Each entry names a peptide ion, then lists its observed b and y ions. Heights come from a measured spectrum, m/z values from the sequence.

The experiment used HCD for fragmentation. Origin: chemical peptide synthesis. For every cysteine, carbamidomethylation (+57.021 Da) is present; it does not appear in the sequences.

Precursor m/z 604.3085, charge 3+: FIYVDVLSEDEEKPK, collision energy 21
1288.63,1 [y_11]
1173.60,1 [y_10]
1074.53,1 [y_9]
961.45,1 [y_8]
937.50,1 [b_8]
874.42,1 [y_7]
850.47,1 [b_7]
832.42,5 [y_14^2]
775.88,100 [y_13^2]
745.37,1 [y_6]
737.39,1 [b_6]
694.35,9 [y_12^2]
644.82,5 [y_11^2]
638.32,1 [b_5]
630.35,1 [y_5]
587.30,1 [y_10^2]
537.77,1 [y_9^2]
523.29,1 [b_4]
501.30,1 [y_4]
481.23,1 [y_8^2]
437.71,1 [y_7^2]
424.22,2 [b_3]
373.19,1 [y_6^2]
372.26,1 [y_3]
315.68,1 [y_5^2]
261.16,21 [b_2]
244.17,1 [y_2]
186.63,1 [y_3^2]
147.11,1 [y_1]

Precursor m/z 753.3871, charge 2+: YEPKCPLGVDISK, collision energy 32
1213.66,23 [y_11]
1116.61,7 [y_10]
988.51,43 [y_9]
828.48,62 [y_8]
678.29,10 [b_5]
618.35,10 [y_6]
607.33,100 [y_11^2]
561.32,2 [y_5]
558.81,8 [y_10^2]
494.76,9 [y_9^2]
462.26,9 [y_4]
347.23,10 [y_3]
293.11,15 [b_2]
234.14,15 [y_2]
147.11,11 [y_1]

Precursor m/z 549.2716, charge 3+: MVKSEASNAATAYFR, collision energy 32
1287.60,2 [y_12]
1000.48,2 [y_9]
989.47,2 [b_10]
918.43,6 [b_9]
847.40,16 [b_8]
799.41,14 [y_7]
733.35,10 [b_7]
728.37,51 [y_6]
657.34,100 [y_5]
646.32,7 [b_6]
556.29,48 [y_4]
536.26,4 [y_10^2]
495.24,2 [b_10^2]
485.25,39 [y_3]
459.72,11 [b_9^2]
424.20,11 [b_8^2]
359.21,3 [b_3]
329.17,4 [y_5^2]
323.67,2 [b_6^2]
322.19,8 [y_2]
231.12,11 [b_2]
175.12,15 [y_1]